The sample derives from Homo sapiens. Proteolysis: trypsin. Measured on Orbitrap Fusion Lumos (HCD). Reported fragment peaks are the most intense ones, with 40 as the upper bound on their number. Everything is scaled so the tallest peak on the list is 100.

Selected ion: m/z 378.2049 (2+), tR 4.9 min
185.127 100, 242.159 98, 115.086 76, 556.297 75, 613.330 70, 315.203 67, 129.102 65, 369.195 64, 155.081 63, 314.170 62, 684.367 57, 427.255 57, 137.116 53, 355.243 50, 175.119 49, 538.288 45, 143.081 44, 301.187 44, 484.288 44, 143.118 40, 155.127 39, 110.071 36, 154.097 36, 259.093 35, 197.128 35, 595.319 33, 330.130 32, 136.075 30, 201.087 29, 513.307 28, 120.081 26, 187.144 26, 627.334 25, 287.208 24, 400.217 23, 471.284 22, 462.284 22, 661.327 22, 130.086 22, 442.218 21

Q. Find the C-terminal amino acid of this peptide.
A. Residue: lysine (K).

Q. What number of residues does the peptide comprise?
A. Its length is 7 residues.

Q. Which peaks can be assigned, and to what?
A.
m/z 155.13: y1+
m/z 242.16: y2+
m/z 355.24: y3+
m/z 484.29: y4+
m/z 613.33: y5+
m/z 684.37: y6+
m/z 143.08: b2+
m/z 137.12: y1-H2O+
m/z 595.32: y5-H2O+
m/z 115.09: a2+
m/z 369.20: precursor-H2O++
m/z 330.13: int(AEE)

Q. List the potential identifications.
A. AAEELSK[+8.0142]
Estimated confidence: almost certain

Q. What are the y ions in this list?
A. y1, y2, y3, y4, y5 and y6.

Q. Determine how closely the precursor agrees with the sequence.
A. 0.0 ppm, based on a calculated m/z of 378.2049.

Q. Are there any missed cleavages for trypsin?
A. The peptide contains none.

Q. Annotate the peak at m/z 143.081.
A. At m/z 143.081: b2+, corresponding to the first 2 residues (AA), charge 1+.